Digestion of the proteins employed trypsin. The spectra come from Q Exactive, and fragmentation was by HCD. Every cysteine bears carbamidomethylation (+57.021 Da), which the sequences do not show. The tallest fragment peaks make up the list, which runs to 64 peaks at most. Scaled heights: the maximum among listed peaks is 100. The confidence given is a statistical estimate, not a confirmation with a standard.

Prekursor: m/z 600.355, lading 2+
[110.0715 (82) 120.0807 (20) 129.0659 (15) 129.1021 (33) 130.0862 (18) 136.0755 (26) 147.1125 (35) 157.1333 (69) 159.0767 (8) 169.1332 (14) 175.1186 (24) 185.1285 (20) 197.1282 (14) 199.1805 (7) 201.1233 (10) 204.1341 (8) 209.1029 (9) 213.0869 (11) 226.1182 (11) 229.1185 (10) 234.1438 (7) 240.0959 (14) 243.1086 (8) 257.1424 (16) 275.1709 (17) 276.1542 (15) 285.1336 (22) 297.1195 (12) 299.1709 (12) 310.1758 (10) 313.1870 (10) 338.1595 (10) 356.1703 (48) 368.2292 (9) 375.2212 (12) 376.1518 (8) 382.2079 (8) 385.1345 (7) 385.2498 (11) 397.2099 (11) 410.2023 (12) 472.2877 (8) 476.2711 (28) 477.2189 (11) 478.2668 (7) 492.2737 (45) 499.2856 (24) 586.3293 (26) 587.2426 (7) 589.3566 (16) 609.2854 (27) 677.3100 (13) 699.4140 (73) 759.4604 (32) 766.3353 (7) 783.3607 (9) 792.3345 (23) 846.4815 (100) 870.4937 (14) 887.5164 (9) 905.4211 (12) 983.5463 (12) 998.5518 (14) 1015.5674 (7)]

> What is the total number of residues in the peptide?
It contains 11 residues.

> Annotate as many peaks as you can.
mz,ion
129.10,y1-H2O
130.09,y1-NH3
147.11,y1
157.13,a2
185.13,b2
276.15,y2
299.17,QGL internal
313.19,b3
375.22,y3
476.27,y4
499.29,y9-H2O++
589.36,y5
759.46,y7
870.49,y8-NH3
887.52,y8
998.55,y9-NH3
1015.57,y9

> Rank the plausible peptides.
AIQQGLLTVEK (confidence 99%)